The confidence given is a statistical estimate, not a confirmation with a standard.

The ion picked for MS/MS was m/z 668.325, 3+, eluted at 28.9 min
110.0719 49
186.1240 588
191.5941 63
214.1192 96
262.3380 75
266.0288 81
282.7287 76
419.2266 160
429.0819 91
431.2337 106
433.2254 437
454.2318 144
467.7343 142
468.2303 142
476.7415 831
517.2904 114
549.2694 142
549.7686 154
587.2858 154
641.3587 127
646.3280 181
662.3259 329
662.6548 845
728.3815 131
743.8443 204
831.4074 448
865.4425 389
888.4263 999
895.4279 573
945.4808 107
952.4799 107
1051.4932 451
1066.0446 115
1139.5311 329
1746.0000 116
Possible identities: {"NVFRPGGHSYGGGATNANAR": "strong"}
PTMs: none | Formula: C84H127N31O27 | Monoisotopic mass: 2001.9518 Da | Matched intensity: 82% | Protein: Growth/differentiation factor 5 (GDF5, P43026) | Measured neutral mass: 2001.953 Da
Marked peaks: 888.4263 [y10]; 662.6548 [precursor-NH3 3+]; 476.7415 [b9 2+]; 186.1240 [a2]; 895.4279 [y18 2+]; 1051.4932 [y11]; 831.4074 [y9]; 433.2254 [b8 2+]; 865.4425 [b8]; 662.3259 [precursor-H2O 3+]; 743.8443 [y16 2+]; 646.3280 [y6]; 549.7686 [b10-H2O 2+ 13C]; 467.7343 [b9-H2O 2+]; 468.2303 [b9-NH3 2+]; 549.2694 [b10-H2O 2+]; 728.3815 [b7]; 517.2904 [b4]; 952.4799 [b9]; 431.2337 [y4]; 214.1192 [b2]; 110.0719 [imm H]

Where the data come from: The sample was sourced from Homo sapiens. Protease used: trypsin. Fragmentation type: HCD.